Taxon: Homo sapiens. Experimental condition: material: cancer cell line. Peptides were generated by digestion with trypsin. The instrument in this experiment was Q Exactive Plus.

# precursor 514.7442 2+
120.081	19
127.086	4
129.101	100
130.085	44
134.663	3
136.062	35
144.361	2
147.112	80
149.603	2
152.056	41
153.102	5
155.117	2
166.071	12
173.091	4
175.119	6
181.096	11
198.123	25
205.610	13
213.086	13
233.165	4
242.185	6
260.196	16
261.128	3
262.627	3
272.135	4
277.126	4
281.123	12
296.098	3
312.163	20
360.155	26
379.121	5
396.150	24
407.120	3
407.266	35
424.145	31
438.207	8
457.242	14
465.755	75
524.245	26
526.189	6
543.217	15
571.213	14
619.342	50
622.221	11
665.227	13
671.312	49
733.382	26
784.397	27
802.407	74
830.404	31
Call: KS(+79.97)NPDFLK (confident)
Molecular formula: C43H70N11O16P; Calculated monoisotopic mass: 1027.4740 Da; Precursor mass error: -0.1 ppm; Matched intensity: 69%; Bonds covered: 5 of 7; Species: Homo sapiens
Assigned peaks: 129.10 -> y1-H2O; 147.11 -> y1; 465.76 -> precursor-H3PO4++; 802.41 -> y7-H3PO4; 619.34 -> y5; 671.31 -> b6-H3PO4; 130.09 -> y1-NH3; 407.27 -> y3; 784.40 -> b7-H3PO4; 524.25 -> b5-H3PO4; 360.16 -> int. PDF; 733.38 -> y6; 198.12 -> b2-H3PO4; 312.16 -> b3-H3PO4; 120.08 -> imm F; 260.20 -> y2; 213.09 -> int. PD; 622.22 -> b5; 242.19 -> y2-H2O; 262.63 -> b5-H3PO4++; 296.10 -> b2